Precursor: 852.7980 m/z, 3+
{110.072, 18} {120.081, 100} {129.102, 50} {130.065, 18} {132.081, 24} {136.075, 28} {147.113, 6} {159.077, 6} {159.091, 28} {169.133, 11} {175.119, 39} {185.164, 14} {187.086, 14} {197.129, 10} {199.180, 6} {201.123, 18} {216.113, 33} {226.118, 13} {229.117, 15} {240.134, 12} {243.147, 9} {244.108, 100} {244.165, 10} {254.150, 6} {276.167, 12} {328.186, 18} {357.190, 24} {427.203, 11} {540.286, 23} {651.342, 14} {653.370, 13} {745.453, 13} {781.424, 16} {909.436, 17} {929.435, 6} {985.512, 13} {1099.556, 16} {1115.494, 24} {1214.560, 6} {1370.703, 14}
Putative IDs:
  GWLVDLLNKFGTLNGFQILHDR (45%)
  GWLVDLINKFGTLNGFQILHDR (45%)
Mass alone cannot separate the I and L versions.
Measured neutral mass: 2555.372 Da
Interpreted peaks under the best match: imm H at 110.072 | imm F at 120.081 | internal-GT at 159.077 | imm W at 159.091 | y1 at 175.119 | internal-DL-28 at 201.123 | a2 at 216.113 | internal-DL at 229.117 | b2 at 244.108 | internal-LVD at 328.186 | b3 at 357.190 | y3 at 427.203 | y4 at 540.286 | y5 at 653.370 | y6 at 781.424 | y8 at 985.512 | y9 at 1099.556 | y12 at 1370.703

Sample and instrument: Biological source: Homo sapiens. Experimental condition: material: primary fibroblasts; treatment: untreated control; extract: cytoplasmic fraction; method: LC-MS/MS data-dependent, Q Exactive, label-free. Digestion was done with trypsin. Fragmentation method: HCD.